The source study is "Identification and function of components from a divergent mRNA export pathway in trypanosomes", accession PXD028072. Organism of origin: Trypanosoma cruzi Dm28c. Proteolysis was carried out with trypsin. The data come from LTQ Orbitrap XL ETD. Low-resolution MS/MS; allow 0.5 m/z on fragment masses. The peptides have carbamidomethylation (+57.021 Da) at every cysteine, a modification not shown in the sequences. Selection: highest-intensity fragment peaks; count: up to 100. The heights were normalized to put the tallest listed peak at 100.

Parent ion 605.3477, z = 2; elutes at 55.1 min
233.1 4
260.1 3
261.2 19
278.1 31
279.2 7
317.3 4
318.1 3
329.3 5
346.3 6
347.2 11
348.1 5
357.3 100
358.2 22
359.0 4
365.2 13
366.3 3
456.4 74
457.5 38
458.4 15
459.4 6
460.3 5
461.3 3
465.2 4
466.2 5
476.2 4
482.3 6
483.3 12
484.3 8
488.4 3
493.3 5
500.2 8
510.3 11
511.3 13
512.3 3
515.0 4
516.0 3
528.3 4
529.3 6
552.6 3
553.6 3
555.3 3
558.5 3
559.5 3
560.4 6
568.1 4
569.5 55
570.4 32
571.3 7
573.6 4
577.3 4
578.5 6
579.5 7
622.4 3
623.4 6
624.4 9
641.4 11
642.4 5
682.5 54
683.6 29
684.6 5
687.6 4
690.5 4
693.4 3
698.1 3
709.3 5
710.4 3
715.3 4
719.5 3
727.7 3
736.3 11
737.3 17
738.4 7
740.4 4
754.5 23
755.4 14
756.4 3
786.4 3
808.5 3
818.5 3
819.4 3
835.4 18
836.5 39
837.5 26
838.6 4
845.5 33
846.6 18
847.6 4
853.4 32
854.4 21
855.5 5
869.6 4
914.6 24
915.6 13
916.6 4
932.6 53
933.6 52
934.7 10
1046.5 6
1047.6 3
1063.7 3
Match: YNSYILVPIK, confident, 99%
Modified residues: none; Monoisotopic mass: 1208.6805 Da; Intensity explained: 64%; Protein match: ATP-dependent 6-phosphofructokinase (pfk, Q4E657); Species: Trypanosoma cruzi; Precursor neutral mass: 1208.681 Da; Order not shown by the fragments: Y1-N2, P8-I9
Annotated peaks:
261.2 → b2-NH3
278.1 → b2
347.2 → b3-H2O
357.3 → y3
358.2 → y3 13C
365.2 → b3
366.3 → b3 13C
456.4 → y4
510.3 → b4-H2O
511.3 → b4-NH3
512.3 → b4-NH3 13C
528.3 → b4
569.5 → y5
623.4 → b5-H2O
641.4 → b5
642.4 → b5 13C
682.5 → y6
683.6 → y6 13C
736.3 → b6-H2O
737.3 → b6-NH3
738.4 → b6-NH3 13C
754.5 → b6
835.4 → b7-H2O
836.5 → b7-NH3
837.5 → b7-NH3 13C
845.5 → y7
846.6 → y7 13C
853.4 → b7
854.4 → b7 13C
914.6 → y8-H2O
932.6 → y8
1063.7 → b9